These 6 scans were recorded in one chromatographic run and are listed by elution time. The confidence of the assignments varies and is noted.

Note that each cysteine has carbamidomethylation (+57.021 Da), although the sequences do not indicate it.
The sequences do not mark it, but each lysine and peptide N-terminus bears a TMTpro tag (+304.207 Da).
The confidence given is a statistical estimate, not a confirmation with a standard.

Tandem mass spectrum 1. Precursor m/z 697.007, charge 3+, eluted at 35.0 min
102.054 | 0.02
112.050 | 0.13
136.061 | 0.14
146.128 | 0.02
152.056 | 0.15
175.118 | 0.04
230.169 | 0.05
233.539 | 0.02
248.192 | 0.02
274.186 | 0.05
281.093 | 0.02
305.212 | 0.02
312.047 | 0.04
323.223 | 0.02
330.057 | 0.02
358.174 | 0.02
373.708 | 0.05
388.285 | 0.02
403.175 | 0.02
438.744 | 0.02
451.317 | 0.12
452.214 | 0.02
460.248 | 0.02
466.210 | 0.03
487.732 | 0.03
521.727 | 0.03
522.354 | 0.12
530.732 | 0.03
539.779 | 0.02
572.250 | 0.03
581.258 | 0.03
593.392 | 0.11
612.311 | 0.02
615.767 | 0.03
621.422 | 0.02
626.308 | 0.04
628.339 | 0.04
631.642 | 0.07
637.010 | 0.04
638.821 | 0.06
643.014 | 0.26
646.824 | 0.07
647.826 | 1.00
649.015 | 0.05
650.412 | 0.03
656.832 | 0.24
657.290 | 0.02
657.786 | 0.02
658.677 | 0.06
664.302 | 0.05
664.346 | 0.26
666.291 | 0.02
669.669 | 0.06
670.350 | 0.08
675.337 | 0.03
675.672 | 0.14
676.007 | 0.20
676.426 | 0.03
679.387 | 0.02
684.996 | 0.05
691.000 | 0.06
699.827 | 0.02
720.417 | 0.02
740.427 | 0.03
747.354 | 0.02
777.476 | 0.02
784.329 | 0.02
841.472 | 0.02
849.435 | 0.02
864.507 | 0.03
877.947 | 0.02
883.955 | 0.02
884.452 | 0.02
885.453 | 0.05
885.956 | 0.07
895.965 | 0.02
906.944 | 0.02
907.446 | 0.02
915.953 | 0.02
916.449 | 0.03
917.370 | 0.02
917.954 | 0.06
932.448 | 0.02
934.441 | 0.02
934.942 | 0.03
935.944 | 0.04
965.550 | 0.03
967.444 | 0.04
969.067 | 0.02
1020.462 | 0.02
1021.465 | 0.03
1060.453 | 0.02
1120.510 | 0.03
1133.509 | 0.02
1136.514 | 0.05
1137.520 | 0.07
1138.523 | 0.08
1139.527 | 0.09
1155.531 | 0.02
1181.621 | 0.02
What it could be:
1. SRS[+79.9663]ESETSTM[+15.9949]AAK (0.55)
2. S[+79.9663]RSESETSTM[+15.9949]AAK (0.40)
The peaks do not settle the modification site.
Labelled peaks (first sequence):
102.05: E immonium
305.21: intact tag
358.17: b3(2+)
373.71: b4-H3PO4(2+)
451.32: y1
466.21: b5(2+)
521.73: b6-H2O(2+)
522.35: y2
530.73: b6(2+)
572.25: b7-H2O(2+)
581.26: b7(2+)
593.39: y3
615.77: b8-H2O(2+)
626.31: b9-H3PO4(2+)
664.35: parent-H3PO4(3+)
666.29: b9-H2O(2+)
675.67: parent-CH4SO(3+)
676.01: parent-CH4SO(3+) 13C
676.43: y4-CH4SO
691.00: parent-H2O(3+)
699.83: b10-H3PO4(2+)
740.43: y4
777.48: y5-CH4SO
784.33: b11(2+)
841.47: y5
864.51: y6-CH4SO
965.55: y7-CH4SO
1060.45: b6
1181.62: y9-CH4SO

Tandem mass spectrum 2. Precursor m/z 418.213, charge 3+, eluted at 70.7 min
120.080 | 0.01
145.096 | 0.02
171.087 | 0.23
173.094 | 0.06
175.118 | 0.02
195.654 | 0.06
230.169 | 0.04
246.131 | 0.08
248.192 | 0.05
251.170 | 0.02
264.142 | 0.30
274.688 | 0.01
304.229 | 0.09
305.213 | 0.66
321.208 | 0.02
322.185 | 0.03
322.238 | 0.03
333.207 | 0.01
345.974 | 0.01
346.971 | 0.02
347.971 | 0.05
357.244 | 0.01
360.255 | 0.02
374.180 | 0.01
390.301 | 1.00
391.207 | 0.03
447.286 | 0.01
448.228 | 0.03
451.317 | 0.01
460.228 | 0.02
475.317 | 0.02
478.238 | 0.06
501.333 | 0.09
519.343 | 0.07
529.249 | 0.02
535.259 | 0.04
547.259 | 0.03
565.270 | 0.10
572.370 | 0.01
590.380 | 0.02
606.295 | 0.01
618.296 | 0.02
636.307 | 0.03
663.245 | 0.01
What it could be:
1. ITASSS[+79.9663]FR (0.65)
2. ITASS[+79.9663]SFR (0.25)
3. ITAS[+79.9663]SSFR (0.05)
The peaks do not settle the modification site.
Labelled peaks (first sequence):
120.08: F immonium
175.12: y1
305.21: intact tag
322.19: y2
390.30: a1
391.21: y3-H3PO4
478.24: y4-H3PO4
501.33: b2-H2O
519.34: b2
565.27: y5-H3PO4
572.37: b3-H2O
590.38: b3
636.31: y6-H3PO4
663.25: y5

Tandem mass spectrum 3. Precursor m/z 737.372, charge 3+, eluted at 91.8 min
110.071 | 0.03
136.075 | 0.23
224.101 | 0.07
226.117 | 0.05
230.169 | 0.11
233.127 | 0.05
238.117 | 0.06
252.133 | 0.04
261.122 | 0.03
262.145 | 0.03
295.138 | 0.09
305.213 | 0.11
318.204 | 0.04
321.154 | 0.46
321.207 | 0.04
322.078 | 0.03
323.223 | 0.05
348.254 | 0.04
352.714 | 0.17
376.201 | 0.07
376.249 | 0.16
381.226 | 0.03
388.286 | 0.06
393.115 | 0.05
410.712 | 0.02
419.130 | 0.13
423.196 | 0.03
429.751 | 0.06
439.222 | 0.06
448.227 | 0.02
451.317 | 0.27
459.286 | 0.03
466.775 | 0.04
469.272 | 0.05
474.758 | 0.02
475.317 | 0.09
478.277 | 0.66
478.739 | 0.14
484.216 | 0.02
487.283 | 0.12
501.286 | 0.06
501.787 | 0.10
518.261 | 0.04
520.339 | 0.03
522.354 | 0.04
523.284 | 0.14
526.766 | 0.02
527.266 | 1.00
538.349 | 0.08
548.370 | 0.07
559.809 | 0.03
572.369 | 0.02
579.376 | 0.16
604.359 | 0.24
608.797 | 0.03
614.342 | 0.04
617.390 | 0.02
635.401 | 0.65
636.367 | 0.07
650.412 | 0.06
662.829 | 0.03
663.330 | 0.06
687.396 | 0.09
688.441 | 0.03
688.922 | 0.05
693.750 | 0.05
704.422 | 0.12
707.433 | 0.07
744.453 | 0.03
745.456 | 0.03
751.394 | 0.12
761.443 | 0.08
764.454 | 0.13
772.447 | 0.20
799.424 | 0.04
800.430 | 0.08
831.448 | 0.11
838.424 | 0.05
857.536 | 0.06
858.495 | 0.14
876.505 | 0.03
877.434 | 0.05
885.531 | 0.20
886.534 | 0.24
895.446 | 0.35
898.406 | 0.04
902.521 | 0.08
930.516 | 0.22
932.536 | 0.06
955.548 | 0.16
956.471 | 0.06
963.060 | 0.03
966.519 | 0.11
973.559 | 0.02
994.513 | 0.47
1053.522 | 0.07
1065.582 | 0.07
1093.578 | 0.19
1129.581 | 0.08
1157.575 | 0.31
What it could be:
1. AM[+15.9949]LDSGVYPPGS[+79.9663]PSK (0.99)
Monoisotopic mass: 2209.0987 Da
Labelled peaks:
136.08: Y immonium
233.13: int YP-CO
252.13: int PPG
261.12: int YP
305.21: intact tag
318.20: y3(2+)
322.08: int PGS[+79.9663]
348.25: a1
352.71: y4-H3PO4(2+)
376.25: b1
381.23: y5-H3PO4(2+)
419.13: int PPGS[+79.9663]
429.75: y6-H3PO4(2+)
451.32: y1
459.29: b2-CH4SO
478.28: y7-H3PO4(2+)
478.74: y6(2+)
518.26: y7-H2O(2+)
520.34: y2-H2O
523.28: b2
527.27: y7(2+)
538.35: y2
559.81: y8-H3PO4(2+)
572.37: b3-CH4SO
608.80: y8(2+)
617.39: y3-H2O
635.40: y3
636.37: b3
687.40: b4-CH4SO
704.42: y4-H3PO4
751.39: b4
761.44: y5-H3PO4
831.45: b6-CH4SO
838.42: b5
858.50: y6-H3PO4
877.43: b6-H2O
895.45: b6
930.52: b7-CH4SO
955.55: y7-H3PO4
956.47: y6
966.52: a7
994.51: b7
1053.52: y7
1093.58: b8-CH4SO
1129.58: a8
1157.58: b8

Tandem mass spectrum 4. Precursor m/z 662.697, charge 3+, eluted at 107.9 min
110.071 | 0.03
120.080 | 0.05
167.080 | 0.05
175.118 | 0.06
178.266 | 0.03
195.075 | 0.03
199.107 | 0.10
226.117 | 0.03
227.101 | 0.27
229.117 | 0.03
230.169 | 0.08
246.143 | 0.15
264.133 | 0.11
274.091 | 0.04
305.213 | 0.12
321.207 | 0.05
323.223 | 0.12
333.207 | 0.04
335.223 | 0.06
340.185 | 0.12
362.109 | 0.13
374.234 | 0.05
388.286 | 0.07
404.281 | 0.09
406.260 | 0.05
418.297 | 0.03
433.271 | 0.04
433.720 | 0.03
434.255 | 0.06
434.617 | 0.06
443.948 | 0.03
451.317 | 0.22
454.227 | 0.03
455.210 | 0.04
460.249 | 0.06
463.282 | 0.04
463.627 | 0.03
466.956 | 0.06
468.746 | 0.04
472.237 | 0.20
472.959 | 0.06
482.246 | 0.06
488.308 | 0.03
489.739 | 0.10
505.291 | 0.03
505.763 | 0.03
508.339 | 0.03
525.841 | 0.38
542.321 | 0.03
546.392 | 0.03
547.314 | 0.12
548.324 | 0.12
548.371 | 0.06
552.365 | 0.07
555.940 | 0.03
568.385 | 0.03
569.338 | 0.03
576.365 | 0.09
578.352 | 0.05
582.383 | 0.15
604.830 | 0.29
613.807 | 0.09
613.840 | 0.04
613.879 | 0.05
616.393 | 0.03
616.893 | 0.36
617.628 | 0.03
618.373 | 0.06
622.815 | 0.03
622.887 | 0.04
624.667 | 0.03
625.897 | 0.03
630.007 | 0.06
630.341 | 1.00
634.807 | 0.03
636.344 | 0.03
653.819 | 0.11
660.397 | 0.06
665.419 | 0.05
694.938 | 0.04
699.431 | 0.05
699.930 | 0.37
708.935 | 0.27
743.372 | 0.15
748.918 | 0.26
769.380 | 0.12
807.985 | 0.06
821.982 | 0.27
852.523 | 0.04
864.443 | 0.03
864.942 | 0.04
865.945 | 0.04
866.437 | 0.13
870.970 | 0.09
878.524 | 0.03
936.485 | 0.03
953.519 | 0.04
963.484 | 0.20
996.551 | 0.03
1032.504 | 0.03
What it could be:
1. EALKIS[+79.9663]PSPELN (0.95)
Monoisotopic mass: 1985.0732 Da
Labelled peaks:
229.12: y2-NH3
246.14: y2
305.21: intact tag
340.19: int PEL
406.26: a1
434.26: b1
454.23: y4-H2O
455.21: y4-NH3
472.24: y4
505.29: b2
525.84: b4(2+)
582.38: b5(2+)
616.89: b6-H3PO4(2+)
618.37: b3
665.42: b7-H3PO4(2+)
708.94: b8-H3PO4(2+)
748.92: b8-H2O(2+)
821.98: b10-H3PO4(2+)
870.97: b10(2+)
878.52: b11-H3PO4(2+)

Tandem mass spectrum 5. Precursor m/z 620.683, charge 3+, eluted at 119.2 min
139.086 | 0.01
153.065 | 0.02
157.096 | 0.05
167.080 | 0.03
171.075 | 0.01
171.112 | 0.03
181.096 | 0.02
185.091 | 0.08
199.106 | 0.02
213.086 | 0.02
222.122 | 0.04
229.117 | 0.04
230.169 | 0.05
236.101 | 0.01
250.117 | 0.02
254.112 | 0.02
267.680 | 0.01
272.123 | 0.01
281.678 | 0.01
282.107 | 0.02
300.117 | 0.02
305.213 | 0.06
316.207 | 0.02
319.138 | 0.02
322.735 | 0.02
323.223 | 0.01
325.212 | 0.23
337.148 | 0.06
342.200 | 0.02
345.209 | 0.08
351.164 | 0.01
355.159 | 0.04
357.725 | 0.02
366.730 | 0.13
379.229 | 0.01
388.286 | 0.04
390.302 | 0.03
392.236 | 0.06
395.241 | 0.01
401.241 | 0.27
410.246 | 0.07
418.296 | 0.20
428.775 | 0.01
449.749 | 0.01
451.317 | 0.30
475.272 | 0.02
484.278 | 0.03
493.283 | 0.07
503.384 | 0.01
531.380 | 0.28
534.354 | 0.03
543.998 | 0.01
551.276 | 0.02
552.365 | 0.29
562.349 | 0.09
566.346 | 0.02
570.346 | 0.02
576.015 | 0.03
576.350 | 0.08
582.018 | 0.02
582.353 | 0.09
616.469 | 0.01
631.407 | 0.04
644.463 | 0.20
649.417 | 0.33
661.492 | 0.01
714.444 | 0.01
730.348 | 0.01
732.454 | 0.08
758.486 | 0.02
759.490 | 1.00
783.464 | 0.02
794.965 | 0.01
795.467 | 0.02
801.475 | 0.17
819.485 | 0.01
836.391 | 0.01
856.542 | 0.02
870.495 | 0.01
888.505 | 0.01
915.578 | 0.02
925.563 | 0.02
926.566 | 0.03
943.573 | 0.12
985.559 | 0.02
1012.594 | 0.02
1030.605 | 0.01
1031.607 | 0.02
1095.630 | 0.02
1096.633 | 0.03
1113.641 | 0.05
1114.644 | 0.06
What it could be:
1. LLLDPSST[+79.9663]PTK (0.99)
Monoisotopic mass: 1859.0302 Da
Labelled peaks:
157.10: int PS-CO
167.08: int PS-H2O
171.11: int PT-CO
181.10: int PT-H2O
185.09: int PS
199.11: int PT
213.09: int DP
229.12: int LD
254.11: int PSS-H2O
267.68: y2-H2O(2+)
272.12: int PSS
282.11: int DPS-H2O
300.12: int DPS
305.21: intact tag
316.21: y3-H2O(2+)
325.21: y3(2+)
342.20: int LLD
366.73: y4-H3PO4(2+)
390.30: a1
410.25: y5-H3PO4(2+)
418.30: b1
451.32: y1
503.38: a2
531.38: b2
534.35: y2-H2O
551.28: y7(2+)
552.37: y2
616.47: a3
631.41: y3-H2O
644.46: b3
649.42: y3
732.45: y4-H3PO4
759.49: b4
819.49: y5-H3PO4
856.54: b5
915.58: a6
925.56: b6-H2O
943.57: b6
1012.59: b7-H2O
1030.61: b7
1031.61: b7 13C
1113.64: b8-H3PO4
1114.64: b8-H3PO4 13C

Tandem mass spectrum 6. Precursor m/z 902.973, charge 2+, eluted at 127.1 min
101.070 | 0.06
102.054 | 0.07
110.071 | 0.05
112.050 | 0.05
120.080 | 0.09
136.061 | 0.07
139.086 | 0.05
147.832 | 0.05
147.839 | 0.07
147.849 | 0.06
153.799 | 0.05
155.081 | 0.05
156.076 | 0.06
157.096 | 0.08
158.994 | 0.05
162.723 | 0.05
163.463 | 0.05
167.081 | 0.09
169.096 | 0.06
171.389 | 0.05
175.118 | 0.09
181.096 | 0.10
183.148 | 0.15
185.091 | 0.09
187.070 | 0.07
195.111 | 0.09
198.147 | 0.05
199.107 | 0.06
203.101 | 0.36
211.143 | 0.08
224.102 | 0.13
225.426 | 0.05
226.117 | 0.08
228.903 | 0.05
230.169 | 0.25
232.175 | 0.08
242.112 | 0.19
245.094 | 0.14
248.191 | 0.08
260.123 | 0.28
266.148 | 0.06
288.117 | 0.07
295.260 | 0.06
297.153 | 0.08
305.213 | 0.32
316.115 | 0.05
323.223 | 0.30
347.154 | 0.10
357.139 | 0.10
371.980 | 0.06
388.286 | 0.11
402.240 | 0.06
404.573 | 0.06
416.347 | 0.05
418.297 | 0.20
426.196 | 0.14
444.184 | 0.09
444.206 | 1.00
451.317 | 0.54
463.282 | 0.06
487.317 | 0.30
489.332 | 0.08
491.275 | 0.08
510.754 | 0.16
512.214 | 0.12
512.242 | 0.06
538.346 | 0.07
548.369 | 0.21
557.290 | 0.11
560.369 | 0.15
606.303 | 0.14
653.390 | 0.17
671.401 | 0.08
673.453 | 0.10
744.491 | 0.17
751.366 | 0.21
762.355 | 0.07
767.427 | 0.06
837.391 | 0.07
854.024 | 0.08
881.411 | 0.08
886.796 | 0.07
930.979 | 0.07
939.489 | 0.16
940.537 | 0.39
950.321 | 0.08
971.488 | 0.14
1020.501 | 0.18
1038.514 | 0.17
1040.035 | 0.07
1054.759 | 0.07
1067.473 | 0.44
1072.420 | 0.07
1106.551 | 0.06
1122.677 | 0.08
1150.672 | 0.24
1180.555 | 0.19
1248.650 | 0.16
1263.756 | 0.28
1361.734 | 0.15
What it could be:
1. LS[+79.9663]PSPTAPILPSGPS (0.90)
2. LSPS[+79.9663]PTAPILPSGPS (0.05)
The peaks do not settle the modification site.
Monoisotopic mass: 1803.9344 Da
Labelled peaks (first sequence):
185.09: y2-H2O
203.10: y2
242.11: y3-H2O
260.12: y3
305.21: intact tag
347.15: y4
418.30: b1
426.20: y5-H2O
444.21: y5
487.32: b2-H3PO4
557.29: y6
671.40: b4-H3PO4
751.37: b4-H2O
767.43: y8
940.54: b7-H3PO4
1020.50: b7-H2O
1038.51: b7
1150.67: b9-H3PO4
1248.65: b9
1263.76: b10-H3PO4
1361.73: b10

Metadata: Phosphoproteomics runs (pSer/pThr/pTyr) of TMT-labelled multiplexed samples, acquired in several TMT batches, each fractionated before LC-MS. Recorded for this sample: fraction: 1. The sample was digested using trypsin. The fragmentation method was HCD.